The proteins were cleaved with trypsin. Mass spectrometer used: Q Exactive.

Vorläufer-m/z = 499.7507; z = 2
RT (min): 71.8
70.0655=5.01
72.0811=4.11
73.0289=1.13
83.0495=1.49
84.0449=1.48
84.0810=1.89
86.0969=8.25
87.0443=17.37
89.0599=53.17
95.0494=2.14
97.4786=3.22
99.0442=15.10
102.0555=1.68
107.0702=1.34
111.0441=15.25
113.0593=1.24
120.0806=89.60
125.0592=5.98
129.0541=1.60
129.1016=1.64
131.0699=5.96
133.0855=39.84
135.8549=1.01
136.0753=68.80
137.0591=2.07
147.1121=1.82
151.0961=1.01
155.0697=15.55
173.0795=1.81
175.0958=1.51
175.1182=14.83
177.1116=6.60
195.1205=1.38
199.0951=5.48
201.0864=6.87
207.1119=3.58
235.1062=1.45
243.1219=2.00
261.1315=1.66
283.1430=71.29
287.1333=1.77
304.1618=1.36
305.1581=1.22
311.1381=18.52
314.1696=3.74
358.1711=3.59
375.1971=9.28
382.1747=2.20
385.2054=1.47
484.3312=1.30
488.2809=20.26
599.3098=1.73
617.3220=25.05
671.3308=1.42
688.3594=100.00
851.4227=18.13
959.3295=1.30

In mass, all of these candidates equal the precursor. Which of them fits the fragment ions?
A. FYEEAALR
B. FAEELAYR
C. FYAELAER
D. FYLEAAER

Pick C, FYAELAER. In terms of matched b and y ions, the counts are 4 for A, 2 for B, 9 for C and 6 for D.

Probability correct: 99%
Assigned peaks:
mz,ion
84.04,immonium E-H2O
86.10,immonium L/I
102.06,immonium E
120.08,immonium F
136.08,immonium Y
175.12,y1
201.09,int. AE
207.11,int. YA-CO
235.11,int. YA
283.14,a2
287.13,y2-NH3
304.16,y2
311.14,b2
314.17,int. AEL
358.17,y3-NH3
375.20,y3
382.17,b3
385.21,int. AELA
488.28,y4
599.31,y5-H2O
617.32,y5
671.33,y6-NH3
688.36,y6
851.42,y7